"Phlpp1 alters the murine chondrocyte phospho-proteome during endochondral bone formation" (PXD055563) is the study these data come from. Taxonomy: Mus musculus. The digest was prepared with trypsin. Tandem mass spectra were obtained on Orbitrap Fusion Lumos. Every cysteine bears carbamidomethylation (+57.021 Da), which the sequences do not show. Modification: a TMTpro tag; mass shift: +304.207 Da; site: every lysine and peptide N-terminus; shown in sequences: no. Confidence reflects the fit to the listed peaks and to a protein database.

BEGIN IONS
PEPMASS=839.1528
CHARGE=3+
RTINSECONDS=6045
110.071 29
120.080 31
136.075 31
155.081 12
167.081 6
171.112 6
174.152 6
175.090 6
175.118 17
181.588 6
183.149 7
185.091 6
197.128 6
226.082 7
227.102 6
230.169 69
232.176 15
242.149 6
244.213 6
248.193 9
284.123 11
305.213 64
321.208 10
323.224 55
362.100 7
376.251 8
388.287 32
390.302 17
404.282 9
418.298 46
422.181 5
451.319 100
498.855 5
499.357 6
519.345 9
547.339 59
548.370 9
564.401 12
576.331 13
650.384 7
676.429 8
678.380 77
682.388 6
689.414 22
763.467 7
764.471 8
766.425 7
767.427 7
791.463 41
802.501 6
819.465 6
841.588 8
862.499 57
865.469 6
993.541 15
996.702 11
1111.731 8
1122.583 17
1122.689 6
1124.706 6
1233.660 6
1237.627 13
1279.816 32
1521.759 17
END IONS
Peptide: LEMIAMENPADLKK
Reliability: 99%
Molecular formula: C93[13C]21H194N20[15N]6O31S2 | Calculated monoisotopic mass: 2514.4371 Da | Precursor error: -0.2 ppm | Bonds covered: 11 of 13 | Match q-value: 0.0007 | Order taken from the database: P9-A10, L12-K13
Fragment ions:
ion	m/z
y1+	451.32
y3+	996.70
y3++	498.86
y4+	1111.73
y6+	1279.82
b1+	418.30
b2+	547.34
b3+	678.38
b4+	791.46
b5+	862.50
b6+	993.54
b7+	1122.58
a1+	390.30
a2+	519.35
a3+	650.38
a4+	763.47
int. PAD	284.12
tag ion	305.21
y3++ iso1	499.36